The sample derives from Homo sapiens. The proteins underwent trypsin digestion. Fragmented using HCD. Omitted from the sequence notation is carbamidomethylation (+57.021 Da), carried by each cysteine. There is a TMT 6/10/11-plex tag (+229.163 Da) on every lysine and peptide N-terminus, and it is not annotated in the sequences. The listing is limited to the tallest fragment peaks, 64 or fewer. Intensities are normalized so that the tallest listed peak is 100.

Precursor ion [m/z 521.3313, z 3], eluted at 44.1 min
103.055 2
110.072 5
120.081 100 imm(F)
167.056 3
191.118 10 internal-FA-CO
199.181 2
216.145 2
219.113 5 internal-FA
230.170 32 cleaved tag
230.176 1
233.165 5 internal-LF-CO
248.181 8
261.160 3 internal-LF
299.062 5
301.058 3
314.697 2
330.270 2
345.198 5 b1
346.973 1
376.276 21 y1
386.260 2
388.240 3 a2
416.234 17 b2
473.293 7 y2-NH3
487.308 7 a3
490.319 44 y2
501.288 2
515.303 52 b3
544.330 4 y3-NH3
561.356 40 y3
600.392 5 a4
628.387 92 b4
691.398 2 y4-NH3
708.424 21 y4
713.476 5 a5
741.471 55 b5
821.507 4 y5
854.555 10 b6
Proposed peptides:
1) DAVLLLFANK	very high, 99%
Mods: only the fixed ones; Monoisotopic mass: 1560.9645 Da; Precursor error: +4.8 ppm; Explained intensity: 93%; Bonds covered: 9 of 9; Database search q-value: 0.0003; Protein: ADP-ribosylation factor 4 (ARF4, P18085); Taxon: Homo sapiens